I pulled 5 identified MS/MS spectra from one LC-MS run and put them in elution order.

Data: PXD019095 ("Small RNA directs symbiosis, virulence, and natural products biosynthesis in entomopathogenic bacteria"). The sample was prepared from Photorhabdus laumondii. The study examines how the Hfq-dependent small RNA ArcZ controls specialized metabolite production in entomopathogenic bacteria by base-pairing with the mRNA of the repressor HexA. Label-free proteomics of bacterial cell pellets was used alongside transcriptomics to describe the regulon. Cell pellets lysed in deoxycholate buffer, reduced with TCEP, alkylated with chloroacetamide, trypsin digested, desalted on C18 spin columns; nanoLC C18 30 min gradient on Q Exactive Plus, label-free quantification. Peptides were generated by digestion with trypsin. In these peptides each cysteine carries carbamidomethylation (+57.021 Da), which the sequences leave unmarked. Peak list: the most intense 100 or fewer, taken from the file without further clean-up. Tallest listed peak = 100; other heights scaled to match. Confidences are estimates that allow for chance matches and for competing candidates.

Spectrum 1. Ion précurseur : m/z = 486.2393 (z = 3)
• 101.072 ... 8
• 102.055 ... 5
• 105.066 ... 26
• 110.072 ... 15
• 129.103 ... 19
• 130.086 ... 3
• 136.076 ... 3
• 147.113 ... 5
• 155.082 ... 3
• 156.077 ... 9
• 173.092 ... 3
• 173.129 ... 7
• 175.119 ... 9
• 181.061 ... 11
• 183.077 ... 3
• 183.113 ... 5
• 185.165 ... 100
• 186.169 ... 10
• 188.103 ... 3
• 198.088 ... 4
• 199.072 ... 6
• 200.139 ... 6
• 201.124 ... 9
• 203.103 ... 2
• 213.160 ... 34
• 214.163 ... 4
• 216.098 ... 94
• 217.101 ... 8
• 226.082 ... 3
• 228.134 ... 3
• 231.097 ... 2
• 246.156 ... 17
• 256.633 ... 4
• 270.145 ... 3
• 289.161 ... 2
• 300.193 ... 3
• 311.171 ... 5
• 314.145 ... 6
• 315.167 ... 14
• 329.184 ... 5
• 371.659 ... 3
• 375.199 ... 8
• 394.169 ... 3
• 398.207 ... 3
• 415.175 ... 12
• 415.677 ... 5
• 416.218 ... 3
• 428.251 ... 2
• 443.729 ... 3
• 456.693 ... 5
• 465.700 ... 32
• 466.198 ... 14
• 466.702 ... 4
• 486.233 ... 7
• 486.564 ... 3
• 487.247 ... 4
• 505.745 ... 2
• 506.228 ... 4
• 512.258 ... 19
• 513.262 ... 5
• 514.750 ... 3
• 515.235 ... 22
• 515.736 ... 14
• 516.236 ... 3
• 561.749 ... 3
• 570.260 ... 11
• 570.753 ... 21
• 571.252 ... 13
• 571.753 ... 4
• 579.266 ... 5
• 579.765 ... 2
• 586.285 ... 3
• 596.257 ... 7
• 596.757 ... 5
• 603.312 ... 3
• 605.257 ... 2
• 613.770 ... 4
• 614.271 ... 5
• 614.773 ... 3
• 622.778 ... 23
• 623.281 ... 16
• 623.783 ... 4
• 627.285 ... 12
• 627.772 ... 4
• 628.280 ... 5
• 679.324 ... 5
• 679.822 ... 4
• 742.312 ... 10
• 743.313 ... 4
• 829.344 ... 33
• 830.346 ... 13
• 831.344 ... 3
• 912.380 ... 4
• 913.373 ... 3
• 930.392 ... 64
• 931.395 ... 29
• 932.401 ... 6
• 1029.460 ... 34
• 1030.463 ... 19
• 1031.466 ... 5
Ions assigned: y1 (175.119); y2 (246.156); y3 (375.199); y3++ (188.103); y4 (512.258); y4++ (256.633); y5 (627.285); y5++ (314.145); y6 (742.312); y6++ (371.659); y7 (829.344); y7++ (415.175); y8 (930.392); y8++ (465.700); y9 (1029.460); y9++ (515.235); y10++ (579.266); y11++ (622.778); y12++ (679.324); b2 (213.160); b3 (300.193); b4 (428.251); y8-H2O (912.380); y8-H2O++ (456.693); y9-H2O++ (506.228); y10-H2O++ (570.260); y10-NH3++ (570.753); y11-H2O++ (613.770); y11-NH3++ (614.271); a2 (185.165); prec+++ (486.233); int(LS-CO) (173.129); int(LS-H2O) (183.113); int(SQ-H2O) (198.088); int(QV-CO) (200.139); int(LS) (201.124); int(SQ) (216.098); int(QV) (228.134); int(LSQ-H2O) (311.171); int(SQV) (315.167); int(LSQ) (329.184); int(SQVT) (416.218); Imm-Q (101.072); Imm-E (102.055); Imm-H (110.072); a2 13C (186.169); b2 13C (214.163); int(SQ) 13C (217.101); y7++ 13C (415.677); y8++ 13C (466.198); y8++ 13C2 (466.702); prec+++ 13C (486.564); y4 13C (513.262); y9++ 13C (515.736); y9++ 13C2 (516.236); y10-NH3++ 13C (571.252); y10-NH3++ 13C2 (571.753); y10++ 13C (579.765); y11-NH3++ 13C (614.773); y11++ 13C (623.281); y11++ 13C2 (623.783); y5 13C (628.280); y12++ 13C (679.822); y6 13C (743.313); y7 13C (830.346); y7 13C2 (831.344); y8-H2O 13C (913.373); y8 13C (931.395); y8 13C2 (932.401); y9 13C (1030.463); y9 13C2 (1031.466)
Top hit: VLSQVTSDDHEAR - very strong, 99%
Precursor mass error: +0.5 ppm | Residues the ladder does not order: none

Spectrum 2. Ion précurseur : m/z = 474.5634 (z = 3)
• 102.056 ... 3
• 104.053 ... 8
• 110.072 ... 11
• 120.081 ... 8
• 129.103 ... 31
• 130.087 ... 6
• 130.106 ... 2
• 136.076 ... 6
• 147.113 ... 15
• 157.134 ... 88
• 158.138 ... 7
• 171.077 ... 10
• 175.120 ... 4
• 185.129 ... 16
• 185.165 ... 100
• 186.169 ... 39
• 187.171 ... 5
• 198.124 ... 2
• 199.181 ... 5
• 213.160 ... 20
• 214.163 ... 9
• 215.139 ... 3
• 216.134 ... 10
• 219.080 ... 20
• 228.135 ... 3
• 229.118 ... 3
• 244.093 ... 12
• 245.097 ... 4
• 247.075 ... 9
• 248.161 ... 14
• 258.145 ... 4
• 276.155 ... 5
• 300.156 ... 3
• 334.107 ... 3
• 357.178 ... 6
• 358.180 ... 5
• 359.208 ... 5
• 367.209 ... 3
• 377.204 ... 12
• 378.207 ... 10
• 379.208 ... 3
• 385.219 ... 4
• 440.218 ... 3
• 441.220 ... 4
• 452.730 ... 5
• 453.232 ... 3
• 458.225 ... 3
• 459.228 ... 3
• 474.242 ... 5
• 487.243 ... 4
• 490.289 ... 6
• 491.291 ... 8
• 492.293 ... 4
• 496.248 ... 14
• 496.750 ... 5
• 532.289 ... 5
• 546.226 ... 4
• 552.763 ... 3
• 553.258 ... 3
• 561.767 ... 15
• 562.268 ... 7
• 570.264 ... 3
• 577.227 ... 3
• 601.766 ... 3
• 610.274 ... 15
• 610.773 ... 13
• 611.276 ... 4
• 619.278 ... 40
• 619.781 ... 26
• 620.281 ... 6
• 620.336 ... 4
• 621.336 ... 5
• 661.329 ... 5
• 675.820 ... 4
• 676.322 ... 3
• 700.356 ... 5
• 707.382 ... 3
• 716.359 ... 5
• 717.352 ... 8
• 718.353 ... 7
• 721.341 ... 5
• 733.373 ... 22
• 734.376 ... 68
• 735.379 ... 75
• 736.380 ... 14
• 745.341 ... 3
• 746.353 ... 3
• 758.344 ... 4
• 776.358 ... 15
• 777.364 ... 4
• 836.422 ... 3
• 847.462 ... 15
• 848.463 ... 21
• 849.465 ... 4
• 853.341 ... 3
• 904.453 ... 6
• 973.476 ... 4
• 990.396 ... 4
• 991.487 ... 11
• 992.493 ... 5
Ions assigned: y1 (147.113); y2 (248.161); y3 (385.219); y4 (532.289); y5 (661.329); y6 (776.358); y7 (904.453); y7++ (452.730); y8 (991.487); y8++ (496.248); y9++ (561.767); y10++ (619.278); y11++ (675.820); b2 (185.129); b3 (300.156); y1-H2O (129.103); y1-NH3 (130.087); y3-H2O (367.209); y6-H2O (758.344); y8-H2O (973.476); y8-H2O++ (487.243); y9-H2O++ (552.763); y9-NH3++ (553.258); y10-H2O++ (610.274); a2 (157.134); int(DMS) (334.107); Imm-E (102.056); Imm-M (104.053); Imm-H (110.072); Imm-F (120.081); y1-H2O 13C (130.106); a2 13C (158.138); y7++ 13C (453.232); y8++ 13C (496.750); y9++ 13C (562.268); y10-H2O++ 13C (610.773); y10-H2O++ 13C2 (611.276); y10++ 13C (619.781); y10++ 13C2 (620.281); y11++ 13C (676.322); y6 13C (777.364); y8 13C (992.493)
Top hit: AIDMSKDEFHTK - very strong, 99%
Precursor mass error: +1.9 ppm | Residues the ladder does not order: none

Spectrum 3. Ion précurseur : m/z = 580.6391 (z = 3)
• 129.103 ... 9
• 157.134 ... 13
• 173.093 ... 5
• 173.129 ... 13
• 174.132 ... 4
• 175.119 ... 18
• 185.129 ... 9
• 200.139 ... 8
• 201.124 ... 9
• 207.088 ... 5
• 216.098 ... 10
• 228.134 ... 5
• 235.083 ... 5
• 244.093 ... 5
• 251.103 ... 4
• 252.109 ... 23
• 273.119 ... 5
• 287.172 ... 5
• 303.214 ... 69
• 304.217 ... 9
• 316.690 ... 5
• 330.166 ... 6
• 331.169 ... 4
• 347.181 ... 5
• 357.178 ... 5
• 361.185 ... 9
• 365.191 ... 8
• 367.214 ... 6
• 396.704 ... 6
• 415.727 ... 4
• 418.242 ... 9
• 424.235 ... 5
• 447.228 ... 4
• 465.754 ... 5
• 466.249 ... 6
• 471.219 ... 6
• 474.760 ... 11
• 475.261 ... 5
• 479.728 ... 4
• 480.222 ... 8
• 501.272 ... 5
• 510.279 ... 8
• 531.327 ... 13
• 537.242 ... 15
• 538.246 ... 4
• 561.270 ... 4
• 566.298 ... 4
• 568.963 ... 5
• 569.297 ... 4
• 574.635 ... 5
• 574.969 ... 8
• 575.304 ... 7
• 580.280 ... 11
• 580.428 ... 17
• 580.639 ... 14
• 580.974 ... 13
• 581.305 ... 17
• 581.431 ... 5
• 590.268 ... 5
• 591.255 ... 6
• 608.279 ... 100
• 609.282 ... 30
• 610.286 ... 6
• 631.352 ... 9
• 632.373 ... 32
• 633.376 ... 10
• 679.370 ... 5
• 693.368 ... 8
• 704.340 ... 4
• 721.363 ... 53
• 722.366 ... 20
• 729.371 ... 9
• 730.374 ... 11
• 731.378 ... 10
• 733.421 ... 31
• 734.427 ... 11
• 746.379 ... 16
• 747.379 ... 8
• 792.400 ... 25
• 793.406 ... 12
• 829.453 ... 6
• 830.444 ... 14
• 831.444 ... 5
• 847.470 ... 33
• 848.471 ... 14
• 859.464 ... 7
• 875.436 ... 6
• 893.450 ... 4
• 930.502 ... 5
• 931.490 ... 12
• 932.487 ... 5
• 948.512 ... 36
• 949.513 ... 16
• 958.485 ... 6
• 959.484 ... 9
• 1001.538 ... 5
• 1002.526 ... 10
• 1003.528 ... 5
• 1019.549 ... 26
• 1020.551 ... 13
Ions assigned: y1 (175.119); y2 (303.214); y3 (418.242); y4 (531.327); y5 (632.373); y5++ (316.690); y6 (733.421); y6++ (367.214); y7 (847.470); y7++ (424.235); y8 (948.512); y8++ (474.760); y9 (1019.549); y9++ (510.279); b2 (252.109); b3 (365.191); b4 (480.222); b5 (537.242); b6 (608.279); b7 (721.363); b7++ (361.185); b8 (792.400); b8++ (396.704); b9 (893.450); b9++ (447.228); y7-H2O (829.453); y7-NH3 (830.444); y7-NH3++ (415.727); y8-H2O (930.502); y8-NH3 (931.490); y8-H2O++ (465.754); y8-NH3++ (466.249); y9-H2O (1001.538); y9-NH3 (1002.526); y9-H2O++ (501.272); b2-NH3 (235.083); b3-H2O (347.181); b6-H2O (590.268); b6-NH3 (591.255); b7-NH3 (704.340); b9-H2O (875.436); a6 (580.280); a7 (693.368); prec-H2O+++ (574.635); prec-NH3+++ (574.969); prec+++ (580.639); int(AI-CO) (157.134); int(AT) (173.093); int(AI) (185.129); int(NI-CO) (200.139); int(TN) (216.098); int(NI) (228.134); int(DGA) (244.093); int(TLD) (330.166); int(IDGA) (357.178); y2 13C (304.217); y8++ 13C (475.261); b5 13C (538.246); prec-NH3+++ 13C (575.304); prec+++ 13C (580.974); prec+++ 13C2 (581.305); b6 13C (609.282); b6 13C2 (610.286); y5 13C (633.376); b7 13C (722.366); y6 13C (734.427); b8 13C (793.406); y7-NH3 13C (831.444); y7 13C (848.471); y8-NH3 13C (932.487); y8 13C (949.513); y9-NH3 13C (1003.528); y9 13C (1020.551)
Top hit: HNIDGAIATNTTLDKR - very strong, 99%
Precursor mass error: -0.4 ppm | Residues the ladder does not order: H1-N2

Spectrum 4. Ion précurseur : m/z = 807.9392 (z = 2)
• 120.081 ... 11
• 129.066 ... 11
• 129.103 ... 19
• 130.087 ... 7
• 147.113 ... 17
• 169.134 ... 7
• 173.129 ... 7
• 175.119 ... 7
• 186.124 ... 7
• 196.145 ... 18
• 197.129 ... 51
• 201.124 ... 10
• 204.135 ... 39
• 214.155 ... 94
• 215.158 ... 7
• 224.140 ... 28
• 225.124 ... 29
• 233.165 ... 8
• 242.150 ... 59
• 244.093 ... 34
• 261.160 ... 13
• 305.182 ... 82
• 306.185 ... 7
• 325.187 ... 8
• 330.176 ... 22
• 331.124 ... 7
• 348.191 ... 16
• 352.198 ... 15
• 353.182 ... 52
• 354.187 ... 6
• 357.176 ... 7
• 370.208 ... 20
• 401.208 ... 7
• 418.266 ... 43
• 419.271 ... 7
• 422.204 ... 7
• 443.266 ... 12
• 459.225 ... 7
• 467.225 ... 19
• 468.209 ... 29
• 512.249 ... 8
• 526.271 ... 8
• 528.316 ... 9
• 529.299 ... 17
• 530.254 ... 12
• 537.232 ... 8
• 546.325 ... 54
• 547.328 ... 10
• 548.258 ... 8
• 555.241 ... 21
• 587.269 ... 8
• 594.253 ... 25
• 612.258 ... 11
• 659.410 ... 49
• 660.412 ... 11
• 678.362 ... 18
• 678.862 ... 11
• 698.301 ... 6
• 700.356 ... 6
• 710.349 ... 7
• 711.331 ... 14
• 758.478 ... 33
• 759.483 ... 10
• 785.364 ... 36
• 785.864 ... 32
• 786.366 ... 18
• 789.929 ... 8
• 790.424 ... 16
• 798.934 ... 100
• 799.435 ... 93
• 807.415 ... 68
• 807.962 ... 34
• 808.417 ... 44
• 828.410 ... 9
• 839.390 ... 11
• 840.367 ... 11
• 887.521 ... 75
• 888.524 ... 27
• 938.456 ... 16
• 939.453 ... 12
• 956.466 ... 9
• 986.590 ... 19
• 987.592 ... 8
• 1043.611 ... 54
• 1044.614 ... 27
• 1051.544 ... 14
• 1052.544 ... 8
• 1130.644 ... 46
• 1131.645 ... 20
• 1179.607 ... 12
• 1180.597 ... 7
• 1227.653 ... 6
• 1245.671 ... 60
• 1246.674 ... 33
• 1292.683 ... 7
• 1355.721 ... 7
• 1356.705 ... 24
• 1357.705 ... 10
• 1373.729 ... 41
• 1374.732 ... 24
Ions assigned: y1 (147.113); y2 (204.135); y3 (305.182); y4 (418.266); y5 (546.325); y6 (659.410); y7 (758.478); y8 (887.521); y9 (986.590); y10 (1043.611); y11 (1130.644); y12 (1245.671); y13 (1373.729); b2 (242.150); b3 (370.208); b9 (956.466); y1-H2O (129.103); y1-NH3 (130.087); y2-H2O (186.124); y5-H2O (528.316); y5-NH3 (529.299); y12-H2O (1227.653); y13-H2O (1355.721); y13-NH3 (1356.705); y13-H2O++ (678.362); b2-H2O (224.140); b2-NH3 (225.124); b3-H2O (352.198); b3-NH3 (353.182); b4-H2O (467.225); b4-NH3 (468.209); b5-NH3 (555.241); b6-NH3 (612.258); b7-H2O (710.349); b7-NH3 (711.331); b8-H2O (839.390); b8-NH3 (840.367); b9-H2O (938.456); b10-H2O (1051.544); b11-H2O (1179.607); b12-H2O (1292.683); a2 (214.155); prec-H2O++ (798.934); int(QD) (244.093); int(QDS) (331.124); int(LQD) (357.176); a2 13C (215.158); y3 13C (306.185); b3-NH3 13C (354.187); y4 13C (419.271); y5 13C (547.328); y6 13C (660.412); y13-H2O++ 13C (678.862); y7 13C (759.483); prec-H2O++ 13C (799.435); y8 13C (888.524); b9-H2O 13C (939.453); y9 13C (987.592); y10 13C (1044.614); b10-H2O 13C (1052.544); y11 13C (1131.645); b11-H2O 13C (1180.597); y12 13C (1246.674); y13-NH3 13C (1357.705); y13 13C (1374.732)
Top hit: QLQDSGVEVIQITGK - very strong, 99%
Precursor mass error: +0.9 ppm | Residues the ladder does not order: Q1-L2

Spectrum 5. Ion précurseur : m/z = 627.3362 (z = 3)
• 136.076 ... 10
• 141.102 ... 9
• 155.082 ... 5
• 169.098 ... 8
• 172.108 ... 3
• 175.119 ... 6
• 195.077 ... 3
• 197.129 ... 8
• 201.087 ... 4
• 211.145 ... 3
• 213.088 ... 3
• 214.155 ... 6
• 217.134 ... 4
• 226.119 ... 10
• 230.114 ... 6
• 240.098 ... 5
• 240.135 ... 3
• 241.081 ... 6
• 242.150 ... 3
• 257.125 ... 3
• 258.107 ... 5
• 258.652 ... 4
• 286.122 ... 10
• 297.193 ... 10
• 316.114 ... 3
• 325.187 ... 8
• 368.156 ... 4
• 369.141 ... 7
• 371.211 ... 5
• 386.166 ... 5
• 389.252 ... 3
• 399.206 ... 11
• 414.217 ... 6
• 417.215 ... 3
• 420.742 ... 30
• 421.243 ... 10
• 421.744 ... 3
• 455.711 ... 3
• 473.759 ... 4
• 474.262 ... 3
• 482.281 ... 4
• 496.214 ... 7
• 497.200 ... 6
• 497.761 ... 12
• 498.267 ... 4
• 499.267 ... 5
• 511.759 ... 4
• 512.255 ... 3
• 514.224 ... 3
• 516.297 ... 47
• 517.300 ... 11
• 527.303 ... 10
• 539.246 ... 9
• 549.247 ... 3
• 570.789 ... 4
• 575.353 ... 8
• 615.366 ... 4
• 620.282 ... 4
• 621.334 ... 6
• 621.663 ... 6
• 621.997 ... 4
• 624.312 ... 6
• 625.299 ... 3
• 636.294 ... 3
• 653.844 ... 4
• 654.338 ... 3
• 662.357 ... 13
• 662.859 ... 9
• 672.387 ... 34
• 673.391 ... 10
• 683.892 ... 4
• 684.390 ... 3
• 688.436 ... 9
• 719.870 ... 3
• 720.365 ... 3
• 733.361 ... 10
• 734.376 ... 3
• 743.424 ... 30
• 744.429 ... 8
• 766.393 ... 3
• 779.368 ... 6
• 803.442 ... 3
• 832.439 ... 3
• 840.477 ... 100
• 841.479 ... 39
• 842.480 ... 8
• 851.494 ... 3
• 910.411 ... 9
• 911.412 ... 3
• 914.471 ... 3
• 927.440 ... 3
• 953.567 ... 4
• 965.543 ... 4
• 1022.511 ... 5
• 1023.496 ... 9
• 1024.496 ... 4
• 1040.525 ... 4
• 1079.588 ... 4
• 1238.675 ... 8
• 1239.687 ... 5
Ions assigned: y1 (175.119); y4 (516.297); y4++ (258.652); y5 (615.366); y6 (672.387); y7 (743.424); y8 (840.477); y8++ (420.742); y9 (953.567); y12 (1238.675); y13++ (683.892); b2 (258.107); b3 (386.166); b4 (514.224); b8 (927.440); b9 (1040.525); y4-NH3 (499.267); y15-NH3++ (803.442); b2-H2O (240.098); b2-NH3 (241.081); b3-H2O (368.156); b3-NH3 (369.141); b4-H2O (496.214); b4-NH3 (497.200); b5-H2O (624.312); b5-NH3 (625.299); b7-NH3 (779.368); b8-NH3 (910.411); b8-NH3++ (455.711); b9-H2O (1022.511); b9-NH3 (1023.496); b9-H2O++ (511.759); a2 (230.114); prec-H2O+++ (621.334); int(PA-CO) (141.102); int(PG) (155.082); int(PA) (169.098); int(VP) (197.129); int(LP) (211.145); int(PAG) (226.119); int(QQ) (257.125); int(PGM) (286.122); int(PAGV) (325.187); int(PGML) (399.206); int(KPGM) (414.217); y8++ 13C (421.243); y8++ 13C2 (421.744); b9-H2O++ 13C (512.255); y4 13C (517.300); prec-H2O+++ 13C (621.663); prec-H2O+++ 13C2 (621.997); y6 13C (673.391); y13++ 13C (684.390); y7 13C (744.429); y8 13C (841.479); y8 13C2 (842.480); b8-NH3 13C (911.412); b9-NH3 13C (1024.496); y12 13C (1239.687)
Top hit: QEQQKPGMLPAGVPLMR - very strong, 99%
Precursor mass error: +3.2 ppm | Residues the ladder does not order: Q1-E2, P6-M8, P14-M16
Looks chimeric with: QLAEDPFNNYLSVNKK (3+), giving b2 (242.150); y3 (389.252); y5 (575.353); y6 (688.436); y7 (851.494); y8 (965.543); y9 (1079.588)